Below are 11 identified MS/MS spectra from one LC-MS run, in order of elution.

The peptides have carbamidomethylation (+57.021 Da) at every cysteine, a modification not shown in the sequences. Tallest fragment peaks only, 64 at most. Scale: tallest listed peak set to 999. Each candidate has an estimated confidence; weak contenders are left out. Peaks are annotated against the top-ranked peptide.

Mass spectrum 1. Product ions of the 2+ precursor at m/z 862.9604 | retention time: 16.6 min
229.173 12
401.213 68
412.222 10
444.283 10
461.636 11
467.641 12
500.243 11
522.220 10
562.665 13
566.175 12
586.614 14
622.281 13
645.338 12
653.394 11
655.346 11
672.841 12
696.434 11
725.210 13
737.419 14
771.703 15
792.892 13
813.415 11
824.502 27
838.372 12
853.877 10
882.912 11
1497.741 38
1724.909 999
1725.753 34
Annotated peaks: 401.213 is y3 +PER, 1497.741 is y14, 813.415 is y15++ +K, 653.394 is b7, 1724.909 is parent
Match: VKGPTVAAGYHKDPER, fairly confident, 90%
Explained intensity: 78%

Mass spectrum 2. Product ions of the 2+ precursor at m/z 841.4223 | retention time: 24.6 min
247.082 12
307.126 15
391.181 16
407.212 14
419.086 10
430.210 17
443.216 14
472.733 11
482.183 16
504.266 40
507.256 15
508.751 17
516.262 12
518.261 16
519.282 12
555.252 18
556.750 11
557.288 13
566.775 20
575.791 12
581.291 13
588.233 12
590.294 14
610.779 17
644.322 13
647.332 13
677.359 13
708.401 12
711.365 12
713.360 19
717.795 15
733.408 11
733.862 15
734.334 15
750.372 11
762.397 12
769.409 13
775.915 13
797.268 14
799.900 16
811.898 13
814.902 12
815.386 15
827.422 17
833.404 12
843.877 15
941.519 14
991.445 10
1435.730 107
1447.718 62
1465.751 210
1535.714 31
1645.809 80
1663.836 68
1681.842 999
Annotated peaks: 391.181 is y3 +EDK, 504.266 is y4 +I, 518.261 is b4, 516.262 is b10++, 1535.714 is b14, 407.212 is b8-NH3++, 507.256 is b10-H2O++, 581.291 is b11-NH3++, 1681.842 is parent
Match: RSHHALGANSFIEDK, fairly confident, 90%
Explained intensity: 51%

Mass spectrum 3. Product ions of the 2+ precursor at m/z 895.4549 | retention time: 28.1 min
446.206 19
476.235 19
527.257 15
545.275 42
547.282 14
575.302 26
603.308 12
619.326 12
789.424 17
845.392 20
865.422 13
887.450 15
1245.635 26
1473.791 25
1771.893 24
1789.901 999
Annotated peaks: 476.235 is y4, 575.302 is y5 +V, 789.424 is y7 +IT, 1245.635 is y12, 446.206 is b4, 545.275 is b5 +V, 845.392 is b8 +GNE, 527.257 is b5-H2O, 1789.901 is parent
Match: AMDKVGNEGVITVEEAK, fairly confident, 90%
Explained intensity: 91%

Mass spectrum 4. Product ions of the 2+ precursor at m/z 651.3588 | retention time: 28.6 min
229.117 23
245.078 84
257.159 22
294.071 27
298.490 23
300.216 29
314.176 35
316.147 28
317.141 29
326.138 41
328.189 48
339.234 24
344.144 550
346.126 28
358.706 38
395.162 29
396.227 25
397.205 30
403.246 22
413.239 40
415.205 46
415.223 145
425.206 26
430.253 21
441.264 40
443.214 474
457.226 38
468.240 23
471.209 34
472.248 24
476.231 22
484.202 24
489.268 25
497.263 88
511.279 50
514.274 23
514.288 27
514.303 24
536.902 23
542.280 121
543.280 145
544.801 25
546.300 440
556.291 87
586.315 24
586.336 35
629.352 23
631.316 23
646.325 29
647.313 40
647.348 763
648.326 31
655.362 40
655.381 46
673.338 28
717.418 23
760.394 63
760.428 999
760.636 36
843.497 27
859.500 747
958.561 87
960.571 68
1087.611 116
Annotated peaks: 489.268 is y4, 546.300 is y5 +G, 647.348 is y6 +T, 760.428 is y7 +I, 859.500 is y8 +V, 430.253 is y8++, 958.561 is y9 +V, 1087.611 is y10 +E, 344.144 is b3 +VDE, 443.214 is b4 +V, 542.280 is b5 +V, 655.362 is b6 +I, 257.159 is y2-NH3, 472.248 is y4-NH3, 326.138 is b3-H2O, 425.206 is b4-H2O, 316.147 is a3, 514.288 is a5, 229.117 is int EV, 245.078 is int DE, 328.189 is int EVV
Match: VDEVVITGSQVR, confident, 99%
Explained intensity: 73%

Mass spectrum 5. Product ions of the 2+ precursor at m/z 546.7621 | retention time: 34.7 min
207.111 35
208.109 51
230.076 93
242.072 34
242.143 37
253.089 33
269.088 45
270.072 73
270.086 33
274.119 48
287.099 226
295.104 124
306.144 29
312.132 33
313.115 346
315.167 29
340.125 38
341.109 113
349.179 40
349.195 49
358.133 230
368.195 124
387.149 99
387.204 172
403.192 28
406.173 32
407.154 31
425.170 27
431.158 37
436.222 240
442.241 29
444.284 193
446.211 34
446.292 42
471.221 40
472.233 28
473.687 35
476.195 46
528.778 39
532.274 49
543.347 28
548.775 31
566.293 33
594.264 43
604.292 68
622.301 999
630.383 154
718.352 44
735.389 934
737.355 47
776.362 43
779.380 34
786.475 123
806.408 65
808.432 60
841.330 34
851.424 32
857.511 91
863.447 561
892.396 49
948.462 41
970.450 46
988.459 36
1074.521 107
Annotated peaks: 349.195 is y3 +MAK, 436.222 is y4 +S, 622.301 is y5 +W, 735.389 is y6 +I, 368.195 is y6++, 806.408 is y7 +A, 863.447 is y8 +G, 230.076 is b2 +DN, 287.099 is b3 +G, 358.133 is b4 +A, 471.221 is b5 +I, 604.292 is y5-H2O, 718.352 is y6-NH3, 269.088 is b3-H2O, 270.072 is b3-NH3, 340.125 is b4-H2O, 341.109 is b4-NH3, 274.119 is int WS, 387.204 is int IWS, 476.195 is int WSMA
Match: DNGAIWSMAK, confident, 99%
Explained intensity: 62%
Probably mixed in: SFAGVSVPISK, 2+, precursor 546.31. Ions: 306.144 is b3, 444.284 is y4, 543.347 is y5, 630.383 is y6, 786.475 is y8, 857.511 is y9

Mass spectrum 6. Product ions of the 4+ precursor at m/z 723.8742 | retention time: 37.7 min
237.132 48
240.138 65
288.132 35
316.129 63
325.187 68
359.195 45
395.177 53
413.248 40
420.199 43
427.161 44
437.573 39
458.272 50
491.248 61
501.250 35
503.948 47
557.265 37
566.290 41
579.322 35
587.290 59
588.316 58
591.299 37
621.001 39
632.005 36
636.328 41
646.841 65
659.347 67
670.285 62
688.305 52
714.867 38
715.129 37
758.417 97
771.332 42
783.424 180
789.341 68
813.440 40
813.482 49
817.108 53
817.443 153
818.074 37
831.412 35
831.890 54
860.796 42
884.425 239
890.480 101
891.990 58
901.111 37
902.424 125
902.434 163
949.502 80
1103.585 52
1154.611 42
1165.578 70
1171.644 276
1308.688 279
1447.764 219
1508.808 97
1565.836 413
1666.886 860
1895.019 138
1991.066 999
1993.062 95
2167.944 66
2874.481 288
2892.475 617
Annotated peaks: 758.417 is y7, 1171.644 is y10 +AWR, 1308.688 is y11 +H, 1508.808 is y13 +TV, 1565.836 is y14 +G, 783.424 is y14++, 1666.886 is y15 +T, 890.480 is y16++ +L, 632.005 is y17+++ +N, 1991.066 is y18 +P, 316.129 is b2 +EW, 688.305 is b5 +EKD, 789.341 is b6 +T, 395.177 is b6++, 902.424 is b7 +L, 557.265 is b9++ +PN, 458.272 is y4-H2O, 1154.611 is y10-NH3, 427.161 is b3-H2O, 670.285 is b5-H2O, 771.332 is b6-H2O, 884.425 is b7-H2O, 288.132 is a2, 2892.475 is parent, 325.187 is int LPN, 359.195 is int TGTV
Match: EWEKDTLPNLTGTVHAWRPQGSLTR, confident, 99%
Explained intensity: 65%

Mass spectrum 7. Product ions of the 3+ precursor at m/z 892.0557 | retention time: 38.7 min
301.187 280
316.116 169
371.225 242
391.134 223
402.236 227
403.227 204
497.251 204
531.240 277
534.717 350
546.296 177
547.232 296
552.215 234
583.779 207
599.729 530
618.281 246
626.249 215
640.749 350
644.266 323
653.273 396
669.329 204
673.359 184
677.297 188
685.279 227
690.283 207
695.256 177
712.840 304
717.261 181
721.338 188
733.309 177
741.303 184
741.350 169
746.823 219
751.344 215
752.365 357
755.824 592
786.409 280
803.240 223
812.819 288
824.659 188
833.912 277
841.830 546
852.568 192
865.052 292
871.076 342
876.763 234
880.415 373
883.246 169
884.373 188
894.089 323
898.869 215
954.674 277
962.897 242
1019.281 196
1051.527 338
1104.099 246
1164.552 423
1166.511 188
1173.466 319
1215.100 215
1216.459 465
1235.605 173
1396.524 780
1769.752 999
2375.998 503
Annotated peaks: 301.187 is y3 +PGK, 402.236 is y4 +T, 880.415 is y8, 497.251 is y9++ +L, 721.338 is y13++, 884.373 is b7, 1396.524 is b11, 812.819 is b13++ +LD, 712.840 is y13-NH3++, 534.717 is b9-H2O++, 1216.459 is b10-NH3
Match: IGHDQM[+15.9949]WDSM[+15.9949]YLDGLEDAYTPGK, fairly confident, 90%
Explained intensity: 20%

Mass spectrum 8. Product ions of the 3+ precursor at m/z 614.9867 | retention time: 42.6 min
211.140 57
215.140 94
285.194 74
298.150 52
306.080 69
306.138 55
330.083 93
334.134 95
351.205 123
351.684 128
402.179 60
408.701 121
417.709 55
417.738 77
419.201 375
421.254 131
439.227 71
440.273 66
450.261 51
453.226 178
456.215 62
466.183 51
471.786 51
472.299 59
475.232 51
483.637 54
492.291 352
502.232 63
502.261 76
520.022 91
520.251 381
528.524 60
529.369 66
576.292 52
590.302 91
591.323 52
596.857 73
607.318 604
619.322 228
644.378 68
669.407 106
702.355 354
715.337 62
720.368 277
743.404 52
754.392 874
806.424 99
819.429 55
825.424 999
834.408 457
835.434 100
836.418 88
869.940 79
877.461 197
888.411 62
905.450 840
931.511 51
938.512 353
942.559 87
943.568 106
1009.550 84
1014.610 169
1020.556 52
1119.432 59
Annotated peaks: 421.254 is y3 +FVR, 492.291 is y4 +A, 607.318 is y5 +D, 754.392 is y6 +F, 825.424 is y7 +A, 938.512 is y8 +L, 1009.550 is y9 +A, 419.201 is b3 +RFD, 520.251 is b4 +T, 619.322 is b5 +V, 720.368 is b6 +T, 834.408 is b7 +N, 417.709 is b7++, 905.450 is b8 +A, 453.226 is b8++, 590.302 is y5-NH3, 402.179 is b3-NH3, 502.232 is b4-H2O, 702.355 is b6-H2O, 351.684 is b6-H2O++, 408.701 is b7-H2O++, 888.411 is b8-NH3, 591.323 is a5
Match: RFDTVTNALAFDAFVR, confident, 99%
Explained intensity: 69%

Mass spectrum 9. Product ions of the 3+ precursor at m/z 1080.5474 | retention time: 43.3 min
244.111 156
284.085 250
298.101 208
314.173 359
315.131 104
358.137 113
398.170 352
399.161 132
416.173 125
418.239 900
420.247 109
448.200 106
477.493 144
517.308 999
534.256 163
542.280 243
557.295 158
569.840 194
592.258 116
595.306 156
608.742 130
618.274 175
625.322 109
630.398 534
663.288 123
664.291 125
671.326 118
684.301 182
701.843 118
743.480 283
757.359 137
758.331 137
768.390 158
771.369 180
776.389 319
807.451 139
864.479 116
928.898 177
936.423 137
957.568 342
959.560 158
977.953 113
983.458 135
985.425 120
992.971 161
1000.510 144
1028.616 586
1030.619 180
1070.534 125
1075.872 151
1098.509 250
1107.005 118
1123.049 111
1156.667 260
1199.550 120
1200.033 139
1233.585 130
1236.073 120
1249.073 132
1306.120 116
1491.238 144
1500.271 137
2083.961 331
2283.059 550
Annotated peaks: 418.239 is y4, 517.308 is y5 +V, 630.398 is y6 +L, 743.480 is y7 +I, 957.568 is y9 +DV, 1028.616 is y10 +A, 1156.667 is y11 +Q, 807.451 is y15++, 864.479 is y17++ +GG, 314.173 is b3 +IEA, 542.280 is b5 +LD, 776.389 is b7 +YA, 2083.961 is b20, 2283.059 is b22 +QA, 1199.550 is b23++ +D, 1249.073 is b24++ +V, 569.840 is y11-H2O++, 983.458 is b19-NH3++, 315.131 is int QAD, 358.137 is int DGQG
Match: IEALDYAIAHDDGQGGQDLTQADVILVGVSR, fairly confident, 90%
Explained intensity: 51%

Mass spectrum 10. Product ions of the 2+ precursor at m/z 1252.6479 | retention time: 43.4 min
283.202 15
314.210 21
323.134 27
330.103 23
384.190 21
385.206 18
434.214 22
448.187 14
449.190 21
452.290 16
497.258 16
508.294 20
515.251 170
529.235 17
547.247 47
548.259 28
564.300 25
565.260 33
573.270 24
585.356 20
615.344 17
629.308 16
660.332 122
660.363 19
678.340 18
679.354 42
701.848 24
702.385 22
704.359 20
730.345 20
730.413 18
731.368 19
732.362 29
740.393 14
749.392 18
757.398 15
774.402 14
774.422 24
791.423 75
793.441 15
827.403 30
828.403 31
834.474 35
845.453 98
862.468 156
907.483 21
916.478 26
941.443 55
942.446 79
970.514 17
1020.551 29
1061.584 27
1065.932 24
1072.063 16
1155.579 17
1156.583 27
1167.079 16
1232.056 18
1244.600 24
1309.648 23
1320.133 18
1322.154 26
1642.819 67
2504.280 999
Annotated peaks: 515.251 is y4, 629.308 is y5 +N, 730.345 is y6 +T, 827.403 is y7 +P, 941.443 is y8 +N, 1155.579 is y10 +TL, 1642.819 is y15, 970.514 is y18++ +LLA, 565.260 is b5, 678.340 is b6 +L, 791.423 is b7 +L, 862.468 is b8 +A, 1061.584 is y20-H2O++, 448.187 is b4-H2O, 547.247 is b5-H2O, 660.332 is b6-H2O, 774.402 is b7-NH3, 845.453 is b8-NH3, 834.474 is a8, 2504.280 is parent, 314.210 is int TVL, 828.403 is y7 isotope
Match: NYSTVLLAPGYGLTLNPTNPDQR, fairly confident, 90%
Explained intensity: 69%

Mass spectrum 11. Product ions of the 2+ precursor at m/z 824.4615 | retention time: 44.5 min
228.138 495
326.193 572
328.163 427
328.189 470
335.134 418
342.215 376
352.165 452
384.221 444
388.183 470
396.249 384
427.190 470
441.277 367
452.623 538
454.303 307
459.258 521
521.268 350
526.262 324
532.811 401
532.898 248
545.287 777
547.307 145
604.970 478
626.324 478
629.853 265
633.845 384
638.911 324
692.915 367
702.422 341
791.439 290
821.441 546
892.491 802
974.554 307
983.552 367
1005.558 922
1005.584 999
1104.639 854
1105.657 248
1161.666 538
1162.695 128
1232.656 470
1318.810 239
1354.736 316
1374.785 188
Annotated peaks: 821.441 is y6, 892.491 is y7 +A, 1005.584 is y8 +L, 1104.639 is y9 +V, 1161.666 is y10 +G, 1374.785 is y13 +GGV, 388.183 is b5, 526.262 is b7-H2O
Match: SSVGGVGVLALYLQER, fairly confident, 90%
Explained intensity: 25%

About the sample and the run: The analysed material came from Caulobacter vibrioides NA1000. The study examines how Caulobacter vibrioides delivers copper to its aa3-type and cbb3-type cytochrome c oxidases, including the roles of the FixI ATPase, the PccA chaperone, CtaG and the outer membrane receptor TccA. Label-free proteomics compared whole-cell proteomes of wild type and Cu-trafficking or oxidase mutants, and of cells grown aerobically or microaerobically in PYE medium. Experimental condition: strain: NA1000; material: whole cells. The peptides result from digestion with trypsin. Spectrometer: timsTOF Pro.